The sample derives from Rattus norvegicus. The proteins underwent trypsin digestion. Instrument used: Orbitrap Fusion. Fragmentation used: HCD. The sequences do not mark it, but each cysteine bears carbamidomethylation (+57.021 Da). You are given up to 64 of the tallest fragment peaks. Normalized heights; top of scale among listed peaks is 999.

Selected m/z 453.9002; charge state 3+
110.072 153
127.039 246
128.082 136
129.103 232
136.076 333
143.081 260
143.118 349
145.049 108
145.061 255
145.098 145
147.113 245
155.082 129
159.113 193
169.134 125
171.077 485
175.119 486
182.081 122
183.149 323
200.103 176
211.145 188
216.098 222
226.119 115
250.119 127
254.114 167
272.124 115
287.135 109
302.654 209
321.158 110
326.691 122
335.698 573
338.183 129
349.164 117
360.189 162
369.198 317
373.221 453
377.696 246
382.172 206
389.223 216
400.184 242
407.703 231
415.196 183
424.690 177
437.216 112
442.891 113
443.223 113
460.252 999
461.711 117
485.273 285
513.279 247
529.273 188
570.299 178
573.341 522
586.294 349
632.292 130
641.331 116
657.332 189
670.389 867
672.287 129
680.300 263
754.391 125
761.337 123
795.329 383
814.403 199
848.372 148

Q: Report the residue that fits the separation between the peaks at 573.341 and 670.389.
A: The distance between the peaks is 97.048, which fits the residue mass of proline (P), 97.053.

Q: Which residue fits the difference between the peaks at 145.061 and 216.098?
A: That is a gap of 71.037, so it matches alanine (A) (residue mass 71.037).

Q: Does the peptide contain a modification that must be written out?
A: Negative.

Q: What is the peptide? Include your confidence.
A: SGAQASSTPLSPTR [near certain, 99%]

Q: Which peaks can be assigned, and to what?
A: b(2) at 145.061; y(1) at 175.119; b(3) at 216.098; internal QAS at 287.135; y(6)-H2O^2 at 326.691; y(6)^2 at 335.698; y(3) at 373.221; b(5) at 415.196; y(4)-NH3 at 443.223; y(4) at 460.252; y(5) at 573.341; y(6) at 670.389; b(8)-H2O at 672.287